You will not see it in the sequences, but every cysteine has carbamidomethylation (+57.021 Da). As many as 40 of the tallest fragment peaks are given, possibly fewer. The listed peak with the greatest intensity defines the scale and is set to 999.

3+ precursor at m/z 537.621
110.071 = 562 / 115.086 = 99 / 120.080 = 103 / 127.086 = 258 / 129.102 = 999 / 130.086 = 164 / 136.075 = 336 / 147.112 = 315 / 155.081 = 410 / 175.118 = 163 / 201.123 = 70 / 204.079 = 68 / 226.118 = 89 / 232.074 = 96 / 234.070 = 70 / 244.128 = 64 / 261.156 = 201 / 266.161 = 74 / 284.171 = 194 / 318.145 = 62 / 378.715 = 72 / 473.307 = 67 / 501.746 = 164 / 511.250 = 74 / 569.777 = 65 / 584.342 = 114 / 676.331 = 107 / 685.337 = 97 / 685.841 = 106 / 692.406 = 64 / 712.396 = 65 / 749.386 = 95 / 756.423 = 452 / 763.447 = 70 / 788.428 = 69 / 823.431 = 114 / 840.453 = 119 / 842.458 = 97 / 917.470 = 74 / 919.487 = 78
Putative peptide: IKEVSHEWELVNK (very high)
Modified residues: none
Monoisotopic mass: 1609.8464 Da
Bonds covered: 7 of 12
Measured neutral mass: 1609.841 Da
Identified fragments:
y1 147.112
y2 261.156
y4 473.307
y6 788.428
y7 917.470
y11^2 685.337
y12^2 749.386
b7 823.431
b9^2 569.777
y1-H2O 129.102
y1-NH3 130.086
y2-NH3 244.128
y5-H2O 584.342
y11-H2O^2 676.331
H immonium 110.071
y11^2 isotope 685.841

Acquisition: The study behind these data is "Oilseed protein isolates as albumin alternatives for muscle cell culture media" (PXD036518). Sample conditions: organism: Brassica napus; material: rapeseed protein isolate; extract: alkaline extraction, acid precipitation, soluble at pH 7.2, ultrafiltration 3 kDa. Proteins were proteolysed with trypsin. For these measurements the instrument was Orbitrap Exploris 480 and fragmentation was done by HCD.